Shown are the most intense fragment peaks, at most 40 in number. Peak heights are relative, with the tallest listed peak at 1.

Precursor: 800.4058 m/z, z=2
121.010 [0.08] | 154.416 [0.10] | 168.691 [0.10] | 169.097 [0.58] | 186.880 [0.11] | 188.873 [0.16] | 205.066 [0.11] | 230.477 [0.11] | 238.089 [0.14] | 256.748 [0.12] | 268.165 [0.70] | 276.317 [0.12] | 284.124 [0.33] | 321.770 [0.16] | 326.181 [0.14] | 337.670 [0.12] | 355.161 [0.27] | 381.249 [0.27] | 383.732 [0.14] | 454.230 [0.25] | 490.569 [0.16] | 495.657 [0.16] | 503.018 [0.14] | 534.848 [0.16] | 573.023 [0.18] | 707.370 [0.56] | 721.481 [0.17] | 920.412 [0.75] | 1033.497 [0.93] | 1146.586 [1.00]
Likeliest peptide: DAPAVLIDQTYHEK (confidence 90%)
Formula: C71H110N18O24; Calculated mass: 1598.7940 Da; Precursor mass error: +1.9 ppm; Share of listed intensity explained: 68%; Bonds covered: 6 of 13; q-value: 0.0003
Identified fragments:
* 169.097 = int AP
* 268.165 = int PAV
* 284.124 = b3
* 355.161 = b4
* 381.249 = int PAVL
* 454.230 = b5
* 707.370 = y12++
* 920.412 = y7
* 1033.497 = y8
* 1146.586 = y9

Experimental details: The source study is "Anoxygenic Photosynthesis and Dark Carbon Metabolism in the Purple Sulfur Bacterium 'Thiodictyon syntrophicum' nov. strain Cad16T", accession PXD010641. Sample origin: Candidatus Thiodictyon syntrophicum str. Cad16. Digest: trypsin. Fragmentation by HCD; spectra measured on Q Exactive.